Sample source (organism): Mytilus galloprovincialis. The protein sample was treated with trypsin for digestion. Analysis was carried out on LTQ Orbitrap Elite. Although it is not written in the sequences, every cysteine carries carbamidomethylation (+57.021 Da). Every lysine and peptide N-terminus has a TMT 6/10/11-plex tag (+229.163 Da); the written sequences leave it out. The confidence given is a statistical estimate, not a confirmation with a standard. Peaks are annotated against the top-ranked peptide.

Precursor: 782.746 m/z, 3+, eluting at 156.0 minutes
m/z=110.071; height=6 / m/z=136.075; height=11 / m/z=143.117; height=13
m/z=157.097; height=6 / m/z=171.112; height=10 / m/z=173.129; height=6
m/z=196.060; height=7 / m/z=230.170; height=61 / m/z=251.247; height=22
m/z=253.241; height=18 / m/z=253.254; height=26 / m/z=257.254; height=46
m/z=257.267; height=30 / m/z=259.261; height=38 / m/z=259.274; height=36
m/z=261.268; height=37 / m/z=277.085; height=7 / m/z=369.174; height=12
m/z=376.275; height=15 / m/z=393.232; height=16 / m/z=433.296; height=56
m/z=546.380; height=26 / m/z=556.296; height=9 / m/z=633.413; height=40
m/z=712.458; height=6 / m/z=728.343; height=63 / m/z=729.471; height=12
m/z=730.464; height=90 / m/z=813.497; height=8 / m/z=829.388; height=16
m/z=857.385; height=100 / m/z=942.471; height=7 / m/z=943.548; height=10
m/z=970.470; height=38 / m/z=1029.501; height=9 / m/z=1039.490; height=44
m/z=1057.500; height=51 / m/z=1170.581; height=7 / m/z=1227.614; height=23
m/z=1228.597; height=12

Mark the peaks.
{"y1": 376.275, "y2": 433.296, "y3": 546.380, "y4": 633.413, "y5": 730.464, "b1": 393.232, "b2": 556.296, "b4": 728.343, "b5": 857.385, "b6": 970.470, "b7": 1057.500, "b8": 1170.581, "b9": 1227.614, "y5-18": 712.458, "y6-64": 813.497, "b7-18": 1039.490, "a5": 829.388, "a6": 942.471, "a7": 1029.501, "internal-LG-28": 143.117, "internal-LG": 171.112, "internal-EM(ox)": 277.085, "immonium Y": 136.075, "tag ion": 230.170}

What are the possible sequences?
YYGDELSLGLEM(ox)PSLGK
Confidence in the match: 0.99

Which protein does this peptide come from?
VWFD domain-containing protein (MGAL_10B086551, A0A8B6HLW0), residues 325 to 341; it is shared, with other genes numbering 1.

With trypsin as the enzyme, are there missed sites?
No, none.

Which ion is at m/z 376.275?
The peak at m/z 376.275 comes from y1, that is, the last residue (K), charge 1+.

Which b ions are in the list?
b1, b2, b4, b5, b6, b7, b8 and b9.